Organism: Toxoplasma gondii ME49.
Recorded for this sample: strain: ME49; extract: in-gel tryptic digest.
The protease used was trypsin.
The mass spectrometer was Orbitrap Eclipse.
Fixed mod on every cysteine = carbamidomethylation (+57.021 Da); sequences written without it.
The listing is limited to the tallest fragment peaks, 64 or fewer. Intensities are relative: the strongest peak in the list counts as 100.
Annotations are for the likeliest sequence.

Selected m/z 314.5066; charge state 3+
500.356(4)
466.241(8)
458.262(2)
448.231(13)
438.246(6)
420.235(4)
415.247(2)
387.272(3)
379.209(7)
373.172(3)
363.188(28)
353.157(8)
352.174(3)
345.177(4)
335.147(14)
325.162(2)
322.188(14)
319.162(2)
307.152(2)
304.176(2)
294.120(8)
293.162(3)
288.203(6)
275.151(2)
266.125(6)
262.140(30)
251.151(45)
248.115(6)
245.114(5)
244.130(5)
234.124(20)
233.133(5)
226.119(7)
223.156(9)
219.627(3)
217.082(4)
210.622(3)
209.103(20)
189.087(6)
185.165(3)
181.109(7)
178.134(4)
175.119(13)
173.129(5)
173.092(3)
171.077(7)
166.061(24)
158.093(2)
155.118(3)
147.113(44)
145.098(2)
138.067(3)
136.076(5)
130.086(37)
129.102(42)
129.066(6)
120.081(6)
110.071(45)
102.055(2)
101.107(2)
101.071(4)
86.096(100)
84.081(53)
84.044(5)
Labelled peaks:
| m/z | ion |
|---|---|
| 84.081 | Imm-K-17 |
| 86.096 | Imm-L/I |
| 101.071 | int AG-28 |
| 101.107 | Imm-K |
| 110.071 | Imm-H |
| 129.066 | int AG |
| 129.102 | y1-18 |
| 130.086 | y1-17 |
| 147.113 | y1 |
| 173.092 | y3-18^2 |
| 181.109 | int HA-28 |
| 189.087 | int TD-28 |
| 209.103 | int HA |
| 217.082 | int TD |
| 223.156 | a2 |
| 244.130 | y2-18 |
| 245.114 | y2-17 |
| 251.151 | b2 |
| 262.140 | y2 |
| 266.125 | int HAG |
| 304.176 | b3-18 |
| 322.188 | b3 |
| 345.177 | y3-18 |
| 353.157 | int HAGS |
| 363.188 | y3 |
| 379.209 | b4 |
| 438.246 | a5 |
| 448.231 | b5-18 |
| 458.262 | y4-18 |
| 466.241 | b5 |
Match: IHAGSLTDK (99%)
Elemental formula: C40H68N12O14
Precursor mass error: +0.2 ppm
Share of listed intensity explained: 75%
Bonds covered: 7 of 8
Organism: Toxoplasma gondii
Order not fixed by the main ion series: I1-H2